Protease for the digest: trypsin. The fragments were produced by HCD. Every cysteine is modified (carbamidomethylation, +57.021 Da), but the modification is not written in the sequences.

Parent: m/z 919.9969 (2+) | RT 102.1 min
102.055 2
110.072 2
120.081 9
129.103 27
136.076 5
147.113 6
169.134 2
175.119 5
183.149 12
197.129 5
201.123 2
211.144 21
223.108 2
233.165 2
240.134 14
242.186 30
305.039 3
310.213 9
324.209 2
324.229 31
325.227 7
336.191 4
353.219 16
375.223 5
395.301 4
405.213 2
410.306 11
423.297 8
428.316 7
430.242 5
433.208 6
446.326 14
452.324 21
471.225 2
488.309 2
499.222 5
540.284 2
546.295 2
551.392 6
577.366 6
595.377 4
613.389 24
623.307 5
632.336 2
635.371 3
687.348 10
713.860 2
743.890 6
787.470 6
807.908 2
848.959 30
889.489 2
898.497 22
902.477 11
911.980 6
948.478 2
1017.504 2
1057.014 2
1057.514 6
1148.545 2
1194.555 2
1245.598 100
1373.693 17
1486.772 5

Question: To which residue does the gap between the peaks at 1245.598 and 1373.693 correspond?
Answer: The residue mass of lysine (K) is 128.095, which matches the gap of 128.095.

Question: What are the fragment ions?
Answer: y1 +R at 175.119 | y4 +ASP at 430.242 | y8 at 902.477 | y9 +D at 1017.504 | y10 +M at 1148.545 | y11 +P at 1245.598 | y11^2 at 623.307 | y12 +K at 1373.693 | y12^2 at 687.348 | y13 +L at 1486.772 | y13^2 at 743.890 | y15^2 +PI at 848.959 | b2 +(carb)-VP at 240.134 | b3 +I at 353.219 | b5-17 at 577.366 | a3 at 325.227 | internal PI-28 at 183.149 | internal PI at 211.144 | internal LK at 242.186 | internal PIL at 324.229 | internal PILK at 452.324 | immonium E at 102.055

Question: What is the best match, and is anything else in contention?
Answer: {"(carb)-VPILKPMDLMVEASPR": "high, 99%"}